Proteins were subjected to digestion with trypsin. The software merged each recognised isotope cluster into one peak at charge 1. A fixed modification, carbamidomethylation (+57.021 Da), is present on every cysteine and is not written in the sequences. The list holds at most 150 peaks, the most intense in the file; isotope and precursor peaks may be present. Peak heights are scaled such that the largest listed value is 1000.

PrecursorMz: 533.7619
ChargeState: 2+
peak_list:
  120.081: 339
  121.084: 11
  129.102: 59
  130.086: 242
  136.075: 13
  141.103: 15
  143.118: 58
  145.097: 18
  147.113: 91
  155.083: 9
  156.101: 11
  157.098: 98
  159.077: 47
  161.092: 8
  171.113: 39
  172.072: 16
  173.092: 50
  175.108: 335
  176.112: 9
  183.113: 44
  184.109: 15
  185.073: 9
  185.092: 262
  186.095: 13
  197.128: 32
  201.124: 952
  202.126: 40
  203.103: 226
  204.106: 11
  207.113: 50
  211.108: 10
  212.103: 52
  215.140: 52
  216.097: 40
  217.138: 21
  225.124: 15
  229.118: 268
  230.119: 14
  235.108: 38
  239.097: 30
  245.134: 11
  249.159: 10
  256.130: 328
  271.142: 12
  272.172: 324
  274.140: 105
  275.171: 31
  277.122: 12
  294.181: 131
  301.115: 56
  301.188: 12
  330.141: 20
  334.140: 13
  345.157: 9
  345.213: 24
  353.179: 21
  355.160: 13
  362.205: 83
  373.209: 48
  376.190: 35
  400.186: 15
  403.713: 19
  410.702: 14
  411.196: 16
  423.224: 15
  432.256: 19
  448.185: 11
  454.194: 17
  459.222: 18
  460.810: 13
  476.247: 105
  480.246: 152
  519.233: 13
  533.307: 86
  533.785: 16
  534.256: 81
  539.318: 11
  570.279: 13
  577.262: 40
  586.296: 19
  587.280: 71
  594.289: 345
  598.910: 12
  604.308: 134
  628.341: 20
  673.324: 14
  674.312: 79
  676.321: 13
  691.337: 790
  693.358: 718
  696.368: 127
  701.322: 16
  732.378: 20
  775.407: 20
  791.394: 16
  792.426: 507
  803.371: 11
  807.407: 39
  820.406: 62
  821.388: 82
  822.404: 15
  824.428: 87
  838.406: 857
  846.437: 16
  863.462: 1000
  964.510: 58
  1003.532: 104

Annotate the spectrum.
147.113 [y1], 275.171 [y2], 362.205 [y3], 476.247 [y4], 604.308 [y5], 691.337 [y6], 838.406 [y7], 229.118 [b2], 376.190 [b3], 129.102 [y1-18], 130.086 [y1-17], 459.222 [y4-17], 586.296 [y5-18], 587.280 [y5-17], 673.324 [y6-18], 674.312 [y6-17], 820.406 [y7-18], 821.388 [y7-17], 410.702 [y7-18^2+], 411.196 [y7-17^2+], 211.108 [b2-18], 201.124 [a2], 207.113 [FS-28 internal], 216.097 [SQ internal], 235.108 [FS internal], 330.141 [SQN internal], 120.081 [immonium F], 121.084 [immonium F iso1], 202.126 [a2 iso1], 230.119 [b2 iso1]

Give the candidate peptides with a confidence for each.
DLFSQNSQK
Assignment confidence: 0.99

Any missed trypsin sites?
No, none.

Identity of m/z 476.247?
The signal at m/z 476.247 corresponds to y4, namely the last 4 residues (NSQK), charge 1+.

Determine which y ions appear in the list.
y1, y2, y3, y4, y5, y6 and y7.